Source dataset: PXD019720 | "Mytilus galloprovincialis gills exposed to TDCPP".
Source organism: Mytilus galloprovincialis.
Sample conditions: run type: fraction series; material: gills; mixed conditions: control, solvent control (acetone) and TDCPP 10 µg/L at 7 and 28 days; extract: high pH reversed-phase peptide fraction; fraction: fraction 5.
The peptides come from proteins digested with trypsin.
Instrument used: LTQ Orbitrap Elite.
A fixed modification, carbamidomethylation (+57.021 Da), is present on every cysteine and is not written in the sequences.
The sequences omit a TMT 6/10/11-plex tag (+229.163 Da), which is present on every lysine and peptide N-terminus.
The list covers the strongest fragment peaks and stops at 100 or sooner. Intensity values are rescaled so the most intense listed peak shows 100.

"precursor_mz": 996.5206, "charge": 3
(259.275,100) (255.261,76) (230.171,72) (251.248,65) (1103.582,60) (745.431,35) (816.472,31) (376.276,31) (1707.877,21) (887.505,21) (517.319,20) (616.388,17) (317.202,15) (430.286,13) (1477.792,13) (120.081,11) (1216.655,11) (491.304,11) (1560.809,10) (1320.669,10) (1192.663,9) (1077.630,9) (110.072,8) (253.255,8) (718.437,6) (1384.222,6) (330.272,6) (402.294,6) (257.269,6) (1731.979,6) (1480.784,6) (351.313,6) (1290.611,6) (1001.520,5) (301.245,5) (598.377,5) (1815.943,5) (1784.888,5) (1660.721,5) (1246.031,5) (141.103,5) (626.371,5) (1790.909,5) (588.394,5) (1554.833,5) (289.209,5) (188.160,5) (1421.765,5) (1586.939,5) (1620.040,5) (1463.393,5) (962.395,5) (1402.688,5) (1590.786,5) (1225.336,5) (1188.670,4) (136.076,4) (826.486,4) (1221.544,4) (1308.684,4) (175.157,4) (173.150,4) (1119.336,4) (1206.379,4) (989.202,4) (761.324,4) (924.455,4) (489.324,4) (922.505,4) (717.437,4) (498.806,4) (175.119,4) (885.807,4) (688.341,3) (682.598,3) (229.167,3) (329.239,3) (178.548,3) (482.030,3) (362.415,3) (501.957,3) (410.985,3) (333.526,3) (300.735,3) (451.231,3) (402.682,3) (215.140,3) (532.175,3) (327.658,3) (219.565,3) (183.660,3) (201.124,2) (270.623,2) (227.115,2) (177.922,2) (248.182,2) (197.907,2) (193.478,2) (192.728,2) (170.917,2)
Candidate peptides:
  SISVEAATDIFM(ox)GLDDNKDDK	confident
Calculated monoisotopic mass: 2986.5414 Da
Explained intensity: 42%
Species: Mytilus galloprovincialis
Measured neutral mass: 2986.540 Da
Marked peaks: 230.171 intact tag, 1103.582 b9+, 745.431 b5+, 816.472 b6+, 376.276 y1+, 887.505 b7+, 517.319 b3+, 616.388 b4+, 317.202 b1+, 430.286 b2+, 1477.792 y9+, 120.081 F immonium, 1216.655 b10+, 491.304 y2+, 1192.663 y6+, 1077.630 y5+, 402.294 a2+, 598.377 b4-H2O+, 588.394 a4+, 289.209 a1+, 1188.670 a10+, 489.324 a3+, 717.437 a5+